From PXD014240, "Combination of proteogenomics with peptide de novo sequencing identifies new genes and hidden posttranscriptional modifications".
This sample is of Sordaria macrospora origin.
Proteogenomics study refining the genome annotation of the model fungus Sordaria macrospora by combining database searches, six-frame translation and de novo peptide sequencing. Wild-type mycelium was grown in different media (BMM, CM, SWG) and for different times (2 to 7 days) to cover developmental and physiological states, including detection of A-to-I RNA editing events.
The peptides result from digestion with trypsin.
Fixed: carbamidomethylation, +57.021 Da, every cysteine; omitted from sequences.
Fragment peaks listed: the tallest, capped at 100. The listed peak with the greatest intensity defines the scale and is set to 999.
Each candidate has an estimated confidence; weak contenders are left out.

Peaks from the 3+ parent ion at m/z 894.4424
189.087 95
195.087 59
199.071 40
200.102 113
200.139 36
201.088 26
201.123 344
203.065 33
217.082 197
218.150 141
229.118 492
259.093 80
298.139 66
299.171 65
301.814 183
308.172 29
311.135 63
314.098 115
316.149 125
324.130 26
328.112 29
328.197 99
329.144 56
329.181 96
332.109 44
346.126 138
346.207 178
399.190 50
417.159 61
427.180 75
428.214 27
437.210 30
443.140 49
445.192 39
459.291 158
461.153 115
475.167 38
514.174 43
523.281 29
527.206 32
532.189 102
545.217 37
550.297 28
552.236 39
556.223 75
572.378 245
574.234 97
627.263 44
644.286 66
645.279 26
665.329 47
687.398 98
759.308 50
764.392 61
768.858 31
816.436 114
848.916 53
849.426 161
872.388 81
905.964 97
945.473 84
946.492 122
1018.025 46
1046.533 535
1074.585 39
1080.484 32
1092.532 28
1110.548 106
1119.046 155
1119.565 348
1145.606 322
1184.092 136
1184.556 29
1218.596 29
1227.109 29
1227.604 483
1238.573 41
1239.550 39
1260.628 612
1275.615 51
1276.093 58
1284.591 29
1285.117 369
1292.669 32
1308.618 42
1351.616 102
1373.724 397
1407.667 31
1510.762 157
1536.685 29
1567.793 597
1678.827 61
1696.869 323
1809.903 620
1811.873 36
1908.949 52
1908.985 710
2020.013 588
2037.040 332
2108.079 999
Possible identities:
- IDSEEAQVIEGHLDVTEEDLLQAK 99%
Mods: none | Calculated monoisotopic mass: 2680.3079 Da | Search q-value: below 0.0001 | Precursor neutral mass: 2680.305 Da | Order not shown by the fragments: I1-D2, A23-K24
Peak identities:
  218.150 y2
  346.207 y3
  459.291 y4
  572.378 y5
  687.398 y6
  816.436 y7
  945.473 y8
  1046.533 y9
  1145.606 y10
  1260.628 y11
  1373.724 y12
  1510.762 y13
  1567.793 y14
  1696.869 y15
  848.916 y15++
  1809.903 y16
  1908.985 y17
  2037.040 y18
  2108.079 y19
  1119.046 y20++
  1227.109 y22++
  229.118 b2
  316.149 b3
  445.192 b4
  574.234 b5
  645.279 b6
  872.388 b8
  1308.618 b12
  768.858 b14++
  200.139 y2-H2O
  328.197 y3-H2O
  329.181 y3-NH3
  1678.827 y15-H2O
  946.492 y17-NH3++
  2020.013 y18-NH3
  1110.548 y20-NH3++
  1218.596 y22-NH3++
  1275.615 y23-H2O++
  1276.093 y23-NH3++
  298.139 b3-H2O
  427.180 b4-H2O
  556.223 b5-H2O
  627.263 b6-H2O
  201.123 a2
  189.087 SE-CO internal
  195.087 GH internal
  199.071 SE-H2O internal
  200.102 AQ internal
  201.088 EA internal
  203.065 DS internal
  217.082 SE internal
  259.093 EE internal
  299.171 AQV internal
  308.172 GHL internal
  311.135 EAQ-H2O internal
  314.098 DSE-H2O internal
  324.130 EGH internal
  328.112 SEE-H2O internal
  329.144 EAQ internal
  332.109 DSE internal
  346.126 SEE internal
  417.159 SEEA internal
  428.214 EAQV internal
  437.210 IEGH internal
  461.153 DSEE internal
  475.167 TEED internal